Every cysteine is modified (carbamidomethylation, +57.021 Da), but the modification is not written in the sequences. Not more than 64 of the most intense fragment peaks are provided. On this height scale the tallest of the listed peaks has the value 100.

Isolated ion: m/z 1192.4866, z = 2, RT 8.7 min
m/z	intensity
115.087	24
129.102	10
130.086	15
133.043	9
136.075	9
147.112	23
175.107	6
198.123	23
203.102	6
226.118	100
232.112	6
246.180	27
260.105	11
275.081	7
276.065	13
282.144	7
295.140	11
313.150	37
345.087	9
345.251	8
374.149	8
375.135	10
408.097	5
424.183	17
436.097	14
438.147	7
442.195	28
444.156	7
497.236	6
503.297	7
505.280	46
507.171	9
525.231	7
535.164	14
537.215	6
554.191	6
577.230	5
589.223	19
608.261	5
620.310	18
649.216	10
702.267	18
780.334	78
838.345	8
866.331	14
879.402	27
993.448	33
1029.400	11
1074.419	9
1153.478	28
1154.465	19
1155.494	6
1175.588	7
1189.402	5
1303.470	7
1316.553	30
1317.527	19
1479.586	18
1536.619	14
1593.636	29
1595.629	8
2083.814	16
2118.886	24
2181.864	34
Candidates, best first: {"TTPQSEM(ox)GGYYCNVCDCVVK": "very strong"}
Calculated mass: 2382.9589 Da; Precursor error: -0.1 ppm; Explained intensity: 73%; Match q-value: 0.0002; Order taken from the database: P3-M7
Peak identities: 129.102 = y1-H2O; 130.086 = y1-NH3; 133.043 = imm. C(cam); 136.075 = imm. Y; 147.112 = y1; 175.107 = a2; 198.123 = PQ-CO internal; 203.102 = b2; 226.118 = PQ internal; 232.112 = VC-CO internal; 246.180 = y2; 260.105 = VC internal; 275.081 = CN internal; 276.065 = CD internal; 282.144 = b3-H2O; 295.140 = PQS-H2O internal; 313.150 = PQS internal; 345.251 = y3; 374.149 = CNV internal; 375.135 = VCD internal; 436.097 = CDC internal; 442.195 = PQSE internal; 497.236 = b5-H2O; 505.280 = y4; 535.164 = VCDC internal; 537.215 = YCNV internal; 589.223 = PQSEM(ox) internal; 620.310 = y5; 780.334 = y6; 879.402 = y7; 993.448 = y8; 1153.478 = y9; 1316.553 = y10; 1479.586 = y11; 1536.619 = y12; 1593.636 = y13; 2181.864 = y18

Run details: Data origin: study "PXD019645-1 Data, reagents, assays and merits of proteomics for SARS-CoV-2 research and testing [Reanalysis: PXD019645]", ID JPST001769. Proteins were cut into peptides with trypsin. The mass spectrometer used for acquisition was Orbitrap Fusion Lumos.